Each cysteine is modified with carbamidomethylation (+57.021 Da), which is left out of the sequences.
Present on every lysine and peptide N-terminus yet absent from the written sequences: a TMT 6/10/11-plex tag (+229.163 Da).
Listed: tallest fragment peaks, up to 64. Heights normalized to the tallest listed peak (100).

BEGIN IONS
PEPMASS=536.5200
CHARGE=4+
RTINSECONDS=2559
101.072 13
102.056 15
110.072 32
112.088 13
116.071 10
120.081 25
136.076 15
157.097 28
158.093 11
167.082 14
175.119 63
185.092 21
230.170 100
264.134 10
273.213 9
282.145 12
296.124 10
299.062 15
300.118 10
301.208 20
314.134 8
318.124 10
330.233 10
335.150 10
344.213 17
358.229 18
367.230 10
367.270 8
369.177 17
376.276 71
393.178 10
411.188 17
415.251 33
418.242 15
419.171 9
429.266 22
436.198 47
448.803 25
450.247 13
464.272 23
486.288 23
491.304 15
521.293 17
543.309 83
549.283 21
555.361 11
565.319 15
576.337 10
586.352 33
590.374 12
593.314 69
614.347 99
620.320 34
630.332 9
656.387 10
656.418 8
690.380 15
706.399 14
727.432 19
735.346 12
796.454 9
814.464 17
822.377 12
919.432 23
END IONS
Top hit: NAAGAISPPSEPSDAITCR
Posterior probability: 0.90
Formula: C86[13C]4H148N25[15N]O32S; Cleavages seen: 15 of 18; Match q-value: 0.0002; Taxon: Mus musculus
Fragment annotation: {"175.119": "y1", "335.150": "y2", "436.198": "y3", "549.283": "y4", "620.320": "y5", "735.346": "y6", "822.377": "y7", "919.432": "y8", "344.213": "b1", "415.251": "b2", "486.288": "b3", "543.309": "b4", "614.347": "b5", "727.432": "b6", "814.464": "b7", "158.093": "y1-NH3", "318.124": "y2-NH3", "419.171": "y3-NH3", "796.454": "b7-H2O", "586.352": "a5", "264.134": "internal SPP-H2O", "282.145": "internal SPP", "296.124": "internal PSE-H2O", "300.118": "internal PSD", "314.134": "internal PSE", "369.177": "internal SPPS", "411.188": "internal PPSE", "102.056": "immonium E", "112.088": "immonium R-NH3", "230.170": "cleaved tag"}

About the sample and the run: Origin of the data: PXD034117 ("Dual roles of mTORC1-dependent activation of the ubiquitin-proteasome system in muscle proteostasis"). Origin (species): Mus musculus. Protease for the digest: trypsin. The measurements were made on Q Exactive HF.